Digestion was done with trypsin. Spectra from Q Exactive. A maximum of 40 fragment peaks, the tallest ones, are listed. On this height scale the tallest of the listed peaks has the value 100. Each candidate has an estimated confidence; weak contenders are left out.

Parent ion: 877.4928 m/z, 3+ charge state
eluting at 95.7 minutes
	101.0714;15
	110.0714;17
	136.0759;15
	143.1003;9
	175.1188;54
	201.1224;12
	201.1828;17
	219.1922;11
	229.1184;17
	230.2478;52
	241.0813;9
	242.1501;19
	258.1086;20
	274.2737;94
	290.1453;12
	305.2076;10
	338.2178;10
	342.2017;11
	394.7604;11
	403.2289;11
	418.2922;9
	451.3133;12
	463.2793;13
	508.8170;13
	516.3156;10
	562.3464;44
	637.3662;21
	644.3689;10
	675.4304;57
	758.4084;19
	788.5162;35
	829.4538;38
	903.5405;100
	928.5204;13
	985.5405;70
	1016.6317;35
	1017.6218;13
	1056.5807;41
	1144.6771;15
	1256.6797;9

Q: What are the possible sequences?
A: (itraq8)-GTVLLDLQETSLAGVANQLLDR
Confidence: secure

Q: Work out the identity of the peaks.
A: imm Q = 101.0714 | y1 = 175.1188 | TV internal = 201.1224 | LD internal = 229.1184 | LQ internal = 242.1501 | QE internal = 258.1086 | y2 = 290.1453 | LLD internal = 342.2017 | y3 = 403.2289 | b2 = 463.2793 | y4 = 516.3156 | b3 = 562.3464 | y5 = 644.3689 | b4 = 675.4304 | y6 = 758.4084 | b5 = 788.5162 | y7 = 829.4538 | b6 = 903.5405 | y8 = 928.5204 | y9 = 985.5405 | b7 = 1016.6317 | y10 = 1056.5807 | b8 = 1144.6771 | y12 = 1256.6797

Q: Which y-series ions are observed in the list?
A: y1, y2, y3, y4, y5, y6, y7, y8, y9, y10 and y12.